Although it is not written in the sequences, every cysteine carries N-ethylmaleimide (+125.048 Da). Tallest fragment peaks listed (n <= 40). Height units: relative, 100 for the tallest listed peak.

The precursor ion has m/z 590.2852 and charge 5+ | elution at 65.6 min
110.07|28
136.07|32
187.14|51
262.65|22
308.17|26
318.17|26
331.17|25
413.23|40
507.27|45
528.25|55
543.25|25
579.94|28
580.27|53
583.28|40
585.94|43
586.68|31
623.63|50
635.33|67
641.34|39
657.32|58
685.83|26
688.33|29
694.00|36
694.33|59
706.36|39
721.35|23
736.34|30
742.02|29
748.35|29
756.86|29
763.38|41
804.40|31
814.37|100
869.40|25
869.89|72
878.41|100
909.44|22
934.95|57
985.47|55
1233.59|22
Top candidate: AVHAQQAGSQTLQDAAHTAEQYLDHTR 0.99
Elemental formula: C123H191N41O44; Monoisotopic mass: 2946.3969 Da; Mass error: -2.5 ppm; Intensity explained: 74%; Bonds covered: 17 of 26; Observed mass: 2946.390 Da; Cleavage: one end was not made by the enzyme; Order not shown by the fragments: A1-H3, A4-Q5, S9-Q10, T18-Q21, H25-R27
Peak identities: 413.23 (y3 +HTR); 528.25 (y4 +D); 641.34 (y5 +L); 804.40 (y6 +Y); 1233.59 (y10); 685.83 (y11^2 +H); 721.35 (y12^2 +A); 756.86 (y13^2 +A); 814.37 (y14^2 +D); 543.25 (y14^3); 878.41 (y15^2 +Q); 585.94 (y15^3); 934.95 (y16^2 +L); 623.63 (y16^3); 985.47 (y17^2 +T); 657.32 (y17^3); 308.17 (b3 +AVH); 507.27 (b5 +AQ); 635.33 (b6 +Q); 318.17 (b6^2); 706.36 (b7 +A); 763.38 (b8 +G); 748.35 (y13-17^2); 869.40 (y15-18^2); 869.89 (y15-17^2); 586.68 (parent-18^5); 110.07 (imm H); 136.07 (imm Y)

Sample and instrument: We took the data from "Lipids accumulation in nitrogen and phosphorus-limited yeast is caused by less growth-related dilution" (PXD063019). Species in the dataset: Yarrowia lipolytica and Rhodotorula toruloides. Sample details: strain: IFO0880; material: cells; method: label-free data-dependent acquisition, Orbitrap Fusion Lumos. The sample was digested using trypsin. Ion dissociation was performed by HCD.